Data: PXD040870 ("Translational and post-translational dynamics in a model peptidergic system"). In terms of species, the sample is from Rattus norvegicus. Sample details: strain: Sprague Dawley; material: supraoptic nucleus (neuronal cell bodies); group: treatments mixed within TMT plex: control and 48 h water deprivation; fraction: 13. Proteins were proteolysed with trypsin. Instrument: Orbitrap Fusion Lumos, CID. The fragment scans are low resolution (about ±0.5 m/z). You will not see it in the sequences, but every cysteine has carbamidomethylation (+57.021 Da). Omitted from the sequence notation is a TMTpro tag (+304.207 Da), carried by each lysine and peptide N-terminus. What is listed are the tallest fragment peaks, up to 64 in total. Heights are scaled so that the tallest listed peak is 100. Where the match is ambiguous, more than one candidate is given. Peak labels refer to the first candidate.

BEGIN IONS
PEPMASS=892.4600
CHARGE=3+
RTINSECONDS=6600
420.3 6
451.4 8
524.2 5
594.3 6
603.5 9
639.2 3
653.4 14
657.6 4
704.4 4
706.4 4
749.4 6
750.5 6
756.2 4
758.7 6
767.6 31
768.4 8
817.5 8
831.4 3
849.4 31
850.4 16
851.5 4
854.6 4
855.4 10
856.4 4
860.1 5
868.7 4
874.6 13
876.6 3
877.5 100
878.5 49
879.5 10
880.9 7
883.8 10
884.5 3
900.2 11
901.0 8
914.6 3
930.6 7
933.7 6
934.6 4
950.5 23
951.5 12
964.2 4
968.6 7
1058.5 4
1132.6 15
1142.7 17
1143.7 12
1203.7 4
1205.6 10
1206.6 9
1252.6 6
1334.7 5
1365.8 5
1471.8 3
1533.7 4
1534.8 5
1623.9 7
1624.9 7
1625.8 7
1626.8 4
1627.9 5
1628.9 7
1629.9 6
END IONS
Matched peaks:
  524.2 y4
  639.2 y5 +D
  849.4 y7 +PL
  950.5 y8 +T
  1205.6 y11 +PSA
  603.5 y11^2
  1533.7 y15
  767.6 y15^2
  900.2 y18^2 +PPA
  964.2 y19^2 +Q
  749.4 b4
  877.5 b5 +Q
  1142.7 b8 +PPA
  831.4 y7-18
  594.3 y11-18^2
  1365.8 b11-18
  854.6 b15-18^2
  850.4 y7 iso1
  878.5 b5 iso1
  951.5 y8 iso1
  1143.7 b8 iso1
  1206.6 y11 iso1
  1534.8 y15 iso1
First choice: FSPLQPPAPSGSPSATPLDFDSR - strong, 90%
Theoretical neutral mass: 2674.3563 Da; Error: +0.7 ppm; Bond coverage: 8 of 22; From protein: Eukaryotic translation initiation factor 4 gamma, 3 (Eif4g3, A0A8I6A378); Species: Rattus norvegicus